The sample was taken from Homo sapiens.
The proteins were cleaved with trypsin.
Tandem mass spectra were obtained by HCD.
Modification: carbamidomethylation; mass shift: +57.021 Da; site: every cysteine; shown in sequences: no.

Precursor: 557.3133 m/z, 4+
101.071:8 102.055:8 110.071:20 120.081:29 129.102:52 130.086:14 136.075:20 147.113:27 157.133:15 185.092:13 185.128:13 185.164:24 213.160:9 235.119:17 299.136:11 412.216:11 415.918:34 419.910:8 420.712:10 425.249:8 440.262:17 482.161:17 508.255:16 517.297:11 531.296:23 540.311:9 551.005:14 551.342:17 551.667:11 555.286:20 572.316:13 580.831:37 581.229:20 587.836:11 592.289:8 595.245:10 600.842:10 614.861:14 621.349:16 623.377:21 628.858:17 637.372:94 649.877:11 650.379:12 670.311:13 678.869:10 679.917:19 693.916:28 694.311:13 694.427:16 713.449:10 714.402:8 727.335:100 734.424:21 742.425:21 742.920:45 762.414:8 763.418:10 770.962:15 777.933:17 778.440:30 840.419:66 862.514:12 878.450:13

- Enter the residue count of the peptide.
  20 amino acid residues.

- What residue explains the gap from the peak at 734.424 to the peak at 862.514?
  The observed gap, 128.090, agrees with the residue mass of lysine (K), 128.095.

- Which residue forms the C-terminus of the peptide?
  It is lysine (K).

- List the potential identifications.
  IVHRDIKPSNLLLGDDGHVK - 99%

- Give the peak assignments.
  147.11 y1 +K, 440.26 y4 +GHV, 555.29 y5 +D, 670.31 y6 +D, 727.34 y7 +G, 840.42 y8 +L, 420.71 y8²⁺, 213.16 b2 +IV, 621.35 b5 +HRD, 734.42 b6 +I, 862.51 b7 +K, 580.83 b10²⁺ +PSN, 637.37 b11²⁺ +L, 425.25 b11³⁺, 693.92 b12²⁺ +L, 129.10 y1-H2O, 130.09 y1-NH3, 572.32 b10-NH3²⁺, 628.86 b11-NH3²⁺, 185.16 a2, 185.09 internal PS, 299.14 internal PSN, 412.22 internal PSNL, 110.07 immonium H

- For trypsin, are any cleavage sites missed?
  Missed after R4; count 1.